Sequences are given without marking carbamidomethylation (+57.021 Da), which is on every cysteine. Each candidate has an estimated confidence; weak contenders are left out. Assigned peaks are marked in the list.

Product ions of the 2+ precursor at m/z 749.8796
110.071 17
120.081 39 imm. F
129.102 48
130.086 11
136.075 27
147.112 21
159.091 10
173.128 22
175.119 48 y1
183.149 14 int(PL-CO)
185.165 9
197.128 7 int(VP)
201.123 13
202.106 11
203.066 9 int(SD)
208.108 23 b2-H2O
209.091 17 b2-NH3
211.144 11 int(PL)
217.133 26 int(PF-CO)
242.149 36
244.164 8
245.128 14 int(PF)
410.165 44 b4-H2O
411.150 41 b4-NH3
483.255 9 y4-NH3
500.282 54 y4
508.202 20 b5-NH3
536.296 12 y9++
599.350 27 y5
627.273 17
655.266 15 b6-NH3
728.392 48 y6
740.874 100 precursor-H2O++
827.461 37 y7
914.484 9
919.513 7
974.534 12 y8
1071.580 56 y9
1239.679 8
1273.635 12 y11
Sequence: QPSDPFVEVPLDR
Chance of being right: 0.99
PTMs: none; Share of listed intensity explained: 72%; Bonds covered: 8 of 12; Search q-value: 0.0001; Source protein: Cell cycle control protein 50B (Tmem30b, Q8BHG3); Position in protein: 181-193; Protein's organism: Mus musculus; Precursor neutral mass: 1497.745 Da; Stretches of unproven order: Q1-P2, S3-D4, P10-D12

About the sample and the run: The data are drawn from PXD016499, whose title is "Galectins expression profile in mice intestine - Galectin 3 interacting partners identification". organism=Mus musculus. Recorded for this sample: strain: C57BL/6; material: jejunum enterocytes. Proteolytic enzyme: trypsin. Acquired with HCD fragmentation.